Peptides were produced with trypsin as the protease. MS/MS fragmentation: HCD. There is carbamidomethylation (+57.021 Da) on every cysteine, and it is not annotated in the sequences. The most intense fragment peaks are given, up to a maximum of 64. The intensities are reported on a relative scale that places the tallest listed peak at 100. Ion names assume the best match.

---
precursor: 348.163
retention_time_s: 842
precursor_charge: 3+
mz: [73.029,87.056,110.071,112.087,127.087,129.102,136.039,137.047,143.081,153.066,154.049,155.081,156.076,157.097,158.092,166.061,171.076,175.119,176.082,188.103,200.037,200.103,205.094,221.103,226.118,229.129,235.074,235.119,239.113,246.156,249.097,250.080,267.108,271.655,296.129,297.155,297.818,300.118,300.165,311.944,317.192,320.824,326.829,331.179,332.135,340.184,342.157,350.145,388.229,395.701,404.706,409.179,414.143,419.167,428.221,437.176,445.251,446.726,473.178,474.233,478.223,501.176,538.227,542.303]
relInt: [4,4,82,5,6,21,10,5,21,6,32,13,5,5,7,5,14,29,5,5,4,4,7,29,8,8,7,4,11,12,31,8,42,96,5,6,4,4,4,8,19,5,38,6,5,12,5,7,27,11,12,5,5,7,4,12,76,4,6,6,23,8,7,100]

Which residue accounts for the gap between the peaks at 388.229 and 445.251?
Observed difference: 57.022. Matching residue: glycine (G). Residue mass: 57.021.

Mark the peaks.
y1 +R (175.12) | y2 +A (246.16) | y3 +A (317.19) | y4 +A (388.23) | y5 +G (445.25) | y6 +P (542.30) | y6++ (271.66) | y7++ +H (340.18) | y8++ +E (404.71) | y9++ +M[Oxidation] (478.22) | b2 +SM[Oxidation] (235.07) | b4 +EH (501.18) | y1-NH3 (158.09) | y2-NH3 (229.13) | y3-NH3 (300.17) | y5-NH3 (428.22) | y8-H2O++ (395.70) | b2-CH4SO (171.08) | b3-CH4SO (300.12) | b4-CH4SO (437.18) | a4 (473.18) | prec-CH4SO+++ (326.83) | prec-H2O+++ (342.16) | int(PG-CO) (127.09) | int(AA) (143.08) | int(PG) (155.08) | int(GAA) (200.10) | int(PGA) (226.12) | int(HP) (235.12) | int(EH-CO) (239.11) | int(EH-H2O) (249.10) | int(EH) (267.11) | int(PGAA) (297.16) | int(M[Oxidation]EH) (414.14) | imm. H (110.07) | imm. R-NH3 (112.09)

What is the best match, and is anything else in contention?
SM[Oxidation]EHPGAAAR
Probability correct: 0.99

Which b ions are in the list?
b2 and b4.

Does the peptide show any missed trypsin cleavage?
Missed sites: 0.

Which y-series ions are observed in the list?
y1, y2, y3, y4, y5, y6, y7, y8 and y9.